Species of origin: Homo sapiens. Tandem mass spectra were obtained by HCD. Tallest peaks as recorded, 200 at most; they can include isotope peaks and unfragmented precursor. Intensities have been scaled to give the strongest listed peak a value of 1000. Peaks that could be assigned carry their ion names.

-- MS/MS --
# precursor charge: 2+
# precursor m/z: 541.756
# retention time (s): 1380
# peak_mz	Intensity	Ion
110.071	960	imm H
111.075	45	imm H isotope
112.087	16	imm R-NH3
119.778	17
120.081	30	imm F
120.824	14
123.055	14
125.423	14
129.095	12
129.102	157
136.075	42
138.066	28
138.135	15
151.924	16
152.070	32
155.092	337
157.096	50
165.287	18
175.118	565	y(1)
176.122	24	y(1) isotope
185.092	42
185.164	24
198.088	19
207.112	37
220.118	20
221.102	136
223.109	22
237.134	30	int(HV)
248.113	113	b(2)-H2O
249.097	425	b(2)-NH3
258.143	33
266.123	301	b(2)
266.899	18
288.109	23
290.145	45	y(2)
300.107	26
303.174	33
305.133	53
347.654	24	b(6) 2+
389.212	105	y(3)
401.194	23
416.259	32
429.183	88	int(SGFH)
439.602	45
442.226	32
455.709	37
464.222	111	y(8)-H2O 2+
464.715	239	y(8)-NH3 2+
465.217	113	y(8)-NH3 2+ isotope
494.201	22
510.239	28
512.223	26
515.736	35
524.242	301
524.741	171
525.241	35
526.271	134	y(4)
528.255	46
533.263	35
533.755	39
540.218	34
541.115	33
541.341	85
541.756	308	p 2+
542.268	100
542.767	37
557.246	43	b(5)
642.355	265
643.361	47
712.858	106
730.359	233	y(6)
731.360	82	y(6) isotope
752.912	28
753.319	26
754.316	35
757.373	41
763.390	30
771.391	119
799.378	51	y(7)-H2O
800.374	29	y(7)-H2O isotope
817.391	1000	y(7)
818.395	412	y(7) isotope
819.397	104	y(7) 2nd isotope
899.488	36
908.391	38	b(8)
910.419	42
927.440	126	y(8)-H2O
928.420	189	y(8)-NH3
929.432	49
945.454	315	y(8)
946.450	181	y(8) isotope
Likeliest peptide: HQSGFHVDR, confident
Modified residues: none | Calculated mass: 1081.5053 Da | Organism: Homo sapiens | Neutral mass: 1081.497 Da | Residues whose order the peaks leave open: G4-F5